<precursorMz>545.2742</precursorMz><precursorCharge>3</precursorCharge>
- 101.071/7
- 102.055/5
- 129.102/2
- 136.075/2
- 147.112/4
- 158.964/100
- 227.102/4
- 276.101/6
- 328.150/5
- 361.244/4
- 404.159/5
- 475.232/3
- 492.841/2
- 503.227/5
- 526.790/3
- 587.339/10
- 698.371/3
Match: M[Oxidation]QQVESSLQPETLK, probability 90%
Mods: oxidation on M1; Precursor error: -1.3 ppm; Cleavages seen: 6 of 13; Measured neutral mass: 1632.801 Da
Assignments: 101.07 = immonium Q, 102.06 = immonium E, 129.10 = y1-H2O, 147.11 = y1, 276.10 = b2, 328.15 = internal PET, 361.24 = y3, 404.16 = b3, 475.23 = a4, 503.23 = b4, 587.34 = y5, 698.37 = y6-NH3

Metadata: Sample source (organism): Rattus norvegicus. Experimental condition: method: nanoLC-MS/MS, data-dependent acquisition, label-free. Cleaved with trypsin.